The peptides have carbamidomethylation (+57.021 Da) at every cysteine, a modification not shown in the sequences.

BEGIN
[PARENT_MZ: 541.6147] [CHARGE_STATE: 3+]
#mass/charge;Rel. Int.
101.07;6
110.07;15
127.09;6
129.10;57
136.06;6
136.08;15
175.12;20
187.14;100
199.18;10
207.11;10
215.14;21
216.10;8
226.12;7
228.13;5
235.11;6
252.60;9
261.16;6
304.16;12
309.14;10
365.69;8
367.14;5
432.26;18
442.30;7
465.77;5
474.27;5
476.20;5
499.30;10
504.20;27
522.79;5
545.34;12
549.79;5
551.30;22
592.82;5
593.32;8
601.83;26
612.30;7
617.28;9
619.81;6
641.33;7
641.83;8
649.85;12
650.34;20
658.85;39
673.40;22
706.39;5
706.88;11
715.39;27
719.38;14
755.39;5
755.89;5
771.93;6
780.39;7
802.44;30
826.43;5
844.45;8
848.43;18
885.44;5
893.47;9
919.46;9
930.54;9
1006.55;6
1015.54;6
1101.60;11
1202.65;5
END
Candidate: IINT[+79.9663]GNKEQIKER
How sure: almost certain
Modifications: phosphorylation on T4
Elemental formula: C65H116N21O25P
Error: +2.1 ppm
Explained intensity: 25%
Bond coverage: 9 of 12
Observed mass: 1621.822 Da
Labelled peaks: 175.12: y1, 304.16: y2, 432.26: y3, 545.34: y4, 673.40: y5, 802.44: y6, 930.54: y7, 465.77: y7 2+, 522.79: y8 2+, 1101.60: y9, 551.30: y9 2+, 592.82: y10-H3PO4 2+, 649.85: y11-H3PO4 2+, 706.39: y12-H3PO4 2+, 199.18: a2, 101.07: immonium Q

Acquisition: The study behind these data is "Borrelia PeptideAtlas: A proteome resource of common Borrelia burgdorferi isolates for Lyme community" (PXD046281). Origin (species): Borreliella burgdorferi. Sample details: run type: fraction series; strain: B31-5A4; extract: total proteome, high pH reversed-phase fractionation; fraction: fraction 1.